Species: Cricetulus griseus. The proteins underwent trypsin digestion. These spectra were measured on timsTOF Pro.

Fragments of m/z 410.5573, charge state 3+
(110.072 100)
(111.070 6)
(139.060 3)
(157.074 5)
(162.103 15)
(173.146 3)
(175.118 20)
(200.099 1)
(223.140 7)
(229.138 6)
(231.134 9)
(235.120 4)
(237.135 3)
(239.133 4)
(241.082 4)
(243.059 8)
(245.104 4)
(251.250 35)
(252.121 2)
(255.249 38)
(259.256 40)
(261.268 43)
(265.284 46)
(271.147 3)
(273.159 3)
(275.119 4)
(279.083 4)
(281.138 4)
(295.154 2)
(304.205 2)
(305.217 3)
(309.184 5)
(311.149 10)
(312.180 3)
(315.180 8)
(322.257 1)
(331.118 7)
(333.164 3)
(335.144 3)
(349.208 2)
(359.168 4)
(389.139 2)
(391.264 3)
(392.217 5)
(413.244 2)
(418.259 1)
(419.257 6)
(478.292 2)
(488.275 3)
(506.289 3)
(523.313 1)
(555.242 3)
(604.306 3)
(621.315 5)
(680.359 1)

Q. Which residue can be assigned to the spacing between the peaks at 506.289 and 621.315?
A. The match is aspartate (D): gap 115.026, residue mass 115.027.

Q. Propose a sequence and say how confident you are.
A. (+304.21)-NSDSLPHR (95%)

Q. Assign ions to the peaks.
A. 175.118 = y(1) +R, 312.180 = y(2) +H, 419.257 = b(1) +(+304.21)-N, 506.289 = b(2) +S, 621.315 = b(3) +D, 295.154 = y(2)-NH3, 488.275 = b(2)-H2O, 391.264 = a(1), 478.292 = a(2), 110.072 = immonium H